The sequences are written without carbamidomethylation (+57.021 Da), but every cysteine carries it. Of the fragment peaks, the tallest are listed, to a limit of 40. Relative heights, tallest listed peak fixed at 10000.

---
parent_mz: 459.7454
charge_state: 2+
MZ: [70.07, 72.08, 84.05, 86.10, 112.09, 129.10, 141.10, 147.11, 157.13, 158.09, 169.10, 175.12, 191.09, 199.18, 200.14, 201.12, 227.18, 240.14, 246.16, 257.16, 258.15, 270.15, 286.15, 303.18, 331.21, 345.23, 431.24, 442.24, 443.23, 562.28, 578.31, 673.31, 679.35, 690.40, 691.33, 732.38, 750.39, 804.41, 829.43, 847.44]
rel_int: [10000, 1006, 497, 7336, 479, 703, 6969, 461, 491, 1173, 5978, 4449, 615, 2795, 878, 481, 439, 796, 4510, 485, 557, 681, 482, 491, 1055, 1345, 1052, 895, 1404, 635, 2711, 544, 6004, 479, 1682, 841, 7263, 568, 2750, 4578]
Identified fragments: 70.07 [immonium P], 750.39 [y6], 141.10 [a2], 679.35 [y5], 169.10 [b2], 847.44 [y7], 175.12 [y1], 829.43 [y7-18], 578.31 [y4], 158.09 [y1-17], 431.24 [y3], 732.38 [y6-18], 240.14 [b3], 270.15 [int PAT], 84.05 [immonium Q-17], 303.18 [y2], 286.15 [y2-17], 112.09 [immonium R-17]
Proposed sequence: APATFQQR
Chance of being right: 99%
Modified residues: none; Formula: C40H63N13O12; Calculated monoisotopic mass: 917.4719 Da; Share of listed intensity explained: 66%; From protein: Linear gramicidin synthase subunit B (lgrB1, A0ABY3YSQ8); Precursor neutral mass: 917.476 Da; Order not shown by the fragments: none

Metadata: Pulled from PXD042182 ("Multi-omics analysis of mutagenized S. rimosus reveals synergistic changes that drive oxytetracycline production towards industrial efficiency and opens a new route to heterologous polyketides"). The sample derives from Streptomyces rimosus subsp. rimosus. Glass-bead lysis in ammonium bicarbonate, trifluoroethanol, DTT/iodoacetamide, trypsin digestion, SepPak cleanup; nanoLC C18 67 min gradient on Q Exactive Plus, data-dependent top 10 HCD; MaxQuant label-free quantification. Conditions of this sample: material: cells. Peptides were generated by digestion with trypsin. Multiply charged fragments may be listed at their singly charged m/z, since the data were charge-deconvoluted.